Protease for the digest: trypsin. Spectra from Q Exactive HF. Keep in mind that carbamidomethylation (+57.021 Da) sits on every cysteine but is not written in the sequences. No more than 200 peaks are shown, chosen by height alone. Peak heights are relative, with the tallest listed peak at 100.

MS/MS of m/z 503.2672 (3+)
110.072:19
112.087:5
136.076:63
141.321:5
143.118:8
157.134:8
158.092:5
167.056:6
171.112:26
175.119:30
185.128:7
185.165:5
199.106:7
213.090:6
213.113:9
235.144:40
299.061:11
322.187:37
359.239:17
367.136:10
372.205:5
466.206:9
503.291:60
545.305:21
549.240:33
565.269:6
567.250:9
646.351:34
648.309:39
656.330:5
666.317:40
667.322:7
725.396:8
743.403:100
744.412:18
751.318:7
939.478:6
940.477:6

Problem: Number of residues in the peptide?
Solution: It has 15 residues.

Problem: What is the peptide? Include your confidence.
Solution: GGHDVTVVPTADALR
Certainty: 0.99

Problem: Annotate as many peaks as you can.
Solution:
- 110.072: H immonium
- 112.087: R-NH3 immonium
- 157.134: int(AL-CO)
- 158.092: y1-NH3
- 171.112: int(PT-CO)
- 175.119: y1
- 185.128: int(AL)
- 199.106: int(PT)
- 359.239: y3
- 367.136: b4
- 372.205: y7^2
- 466.206: b5
- 545.305: y5
- 549.240: b6-H2O
- 567.250: b6
- 646.351: y6
- 648.309: b7-H2O
- 666.317: b7
- 667.322: b7+i
- 725.396: y7-H2O
- 743.403: y7
- 744.412: y7+i

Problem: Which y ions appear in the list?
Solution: y1, y3, y5, y6 and y7.

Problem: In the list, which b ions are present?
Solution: b4, b5, b6 and b7.

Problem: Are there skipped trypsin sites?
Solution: It has none.

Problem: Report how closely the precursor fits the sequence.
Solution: The calculated value is m/z 503.2670, and the resulting error is +0.5 ppm.